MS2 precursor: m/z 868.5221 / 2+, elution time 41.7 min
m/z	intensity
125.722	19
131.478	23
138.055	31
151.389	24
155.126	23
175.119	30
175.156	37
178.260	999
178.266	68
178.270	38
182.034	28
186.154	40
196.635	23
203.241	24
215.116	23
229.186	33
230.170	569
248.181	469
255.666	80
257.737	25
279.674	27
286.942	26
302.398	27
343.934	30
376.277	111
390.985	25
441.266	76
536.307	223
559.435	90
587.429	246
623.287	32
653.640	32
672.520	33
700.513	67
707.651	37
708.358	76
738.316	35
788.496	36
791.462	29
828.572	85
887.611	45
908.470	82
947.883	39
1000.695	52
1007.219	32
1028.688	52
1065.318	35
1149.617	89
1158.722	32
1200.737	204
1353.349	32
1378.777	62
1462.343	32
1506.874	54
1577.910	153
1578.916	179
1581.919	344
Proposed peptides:
  (+229.16)-K(+229.16)IQSLGDC(+57.02)K(+229.16) (prob. 99%)
PTMs: a TMT 6/10/11-plex tag on the N-terminus, a TMT 6/10/11-plex tag on K1, carbamidomethylation on C8 and a TMT 6/10/11-plex tag on K9
Chemical formula: C67[13C]12H137N16[15N]3O21S
Bond coverage: 6 of 8
Precursor neutral mass: 1735.030 Da
Residues whose order the peaks leave open: S4-L5, G6-D7
Fragment annotation: 230.170 is whole tag, 587.429 is b1+, 536.307 is y2+, 1200.737 is b7+, 376.277 is y1+, 559.435 is a1+, 1149.617 is y8+, 828.572 is b3+, 908.470 is y6+, 708.358 is y4+, 700.513 is b2+, 1000.695 is a5+, 1028.688 is b5+, 672.520 is a2+

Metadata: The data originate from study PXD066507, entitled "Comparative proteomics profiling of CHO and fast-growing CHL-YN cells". Organism: Cricetulus griseus. Digestion: trypsin. Measured on Orbitrap Fusion Lumos (HCD).